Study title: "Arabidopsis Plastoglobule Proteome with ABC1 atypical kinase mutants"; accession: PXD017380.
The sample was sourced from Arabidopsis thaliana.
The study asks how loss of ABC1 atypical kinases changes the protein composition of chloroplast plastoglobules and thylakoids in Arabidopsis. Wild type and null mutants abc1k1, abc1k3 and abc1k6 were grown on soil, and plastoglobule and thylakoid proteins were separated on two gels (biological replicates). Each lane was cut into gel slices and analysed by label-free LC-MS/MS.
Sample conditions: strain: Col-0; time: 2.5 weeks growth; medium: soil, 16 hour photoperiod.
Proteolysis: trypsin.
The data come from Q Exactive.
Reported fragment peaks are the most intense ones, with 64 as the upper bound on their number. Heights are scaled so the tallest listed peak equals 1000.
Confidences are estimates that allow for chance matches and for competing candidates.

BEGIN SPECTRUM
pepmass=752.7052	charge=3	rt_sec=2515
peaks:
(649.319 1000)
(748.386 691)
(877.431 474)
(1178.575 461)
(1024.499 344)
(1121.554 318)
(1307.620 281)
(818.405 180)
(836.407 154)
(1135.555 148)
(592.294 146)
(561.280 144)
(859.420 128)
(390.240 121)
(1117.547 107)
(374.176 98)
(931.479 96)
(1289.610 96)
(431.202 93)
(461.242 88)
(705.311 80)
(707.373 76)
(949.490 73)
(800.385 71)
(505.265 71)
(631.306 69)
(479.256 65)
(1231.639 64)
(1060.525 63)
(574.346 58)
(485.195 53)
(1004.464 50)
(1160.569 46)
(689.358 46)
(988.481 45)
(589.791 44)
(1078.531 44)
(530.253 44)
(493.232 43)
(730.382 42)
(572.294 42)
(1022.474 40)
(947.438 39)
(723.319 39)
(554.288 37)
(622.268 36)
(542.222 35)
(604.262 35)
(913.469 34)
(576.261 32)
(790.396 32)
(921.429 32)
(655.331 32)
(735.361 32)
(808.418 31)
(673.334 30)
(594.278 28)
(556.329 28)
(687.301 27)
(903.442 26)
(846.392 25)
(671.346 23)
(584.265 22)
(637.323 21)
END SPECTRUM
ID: LTYTLDEIEGPFEVGSDGSVK, probability 0.99
PTMs: none
Elemental formula: C100H154N22O37
Calculated monoisotopic mass: 2255.0845 Da
Error: +4.1 ppm
Intensity explained: 79%
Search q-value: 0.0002
Order taken from the database: L1-T4, L5-E7, G18-K21
Peaks accounted for: 390.24: y4, 505.27: y5, 592.29: y6, 649.32: y7, 748.39: y8, 877.43: y9, 1024.50: y10, 1121.55: y11, 561.28: y11++, 1178.58: y12, 589.79: y12++, 1307.62: y13, 479.26: b4, 836.41: b7, 949.49: b8, 1078.53: b9, 1135.56: b10, 631.31: y7-H2O, 730.38: y8-H2O, 859.42: y9-H2O, 1160.57: y12-H2O, 1289.61: y13-H2O, 461.24: b4-H2O, 689.36: b6-H2O, 818.41: b7-H2O, 931.48: b8-H2O, 1060.53: b9-H2O, 1117.55: b10-H2O, 808.42: a7, 493.23: internal YTLD